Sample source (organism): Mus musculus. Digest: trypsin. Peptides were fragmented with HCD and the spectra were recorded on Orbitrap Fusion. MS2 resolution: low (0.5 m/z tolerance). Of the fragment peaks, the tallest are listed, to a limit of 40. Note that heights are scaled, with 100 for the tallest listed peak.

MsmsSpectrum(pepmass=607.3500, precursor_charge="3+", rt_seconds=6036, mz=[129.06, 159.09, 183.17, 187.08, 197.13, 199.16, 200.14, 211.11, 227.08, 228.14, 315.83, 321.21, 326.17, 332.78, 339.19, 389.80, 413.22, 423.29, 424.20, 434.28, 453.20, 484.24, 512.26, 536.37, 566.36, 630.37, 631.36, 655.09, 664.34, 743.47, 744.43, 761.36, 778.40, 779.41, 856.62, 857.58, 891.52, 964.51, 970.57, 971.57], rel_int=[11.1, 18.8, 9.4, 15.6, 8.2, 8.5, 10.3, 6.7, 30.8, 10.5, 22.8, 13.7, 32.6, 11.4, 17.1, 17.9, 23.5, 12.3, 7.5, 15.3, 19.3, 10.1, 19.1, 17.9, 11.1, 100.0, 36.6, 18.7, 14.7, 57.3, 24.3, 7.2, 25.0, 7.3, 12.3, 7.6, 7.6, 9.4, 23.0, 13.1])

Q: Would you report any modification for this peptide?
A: No, nothing to report.

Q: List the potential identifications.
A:
- VSPEVPLQNILPVICAK, 99%

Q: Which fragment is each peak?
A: 129.06: y1-H2O, 159.09: a2, 187.08: b2, 200.14: y2-H2O, 315.83: y6^2, 321.21: y3, 413.22: b4, 434.28: y4, 512.26: b5, 630.37: y6, 631.36: y6 13C, 655.09: y12^2, 743.47: y7, 744.43: y7 13C, 856.62: y8, 857.58: y8 13C, 964.51: b9, 970.57: y9, 971.57: y9 13C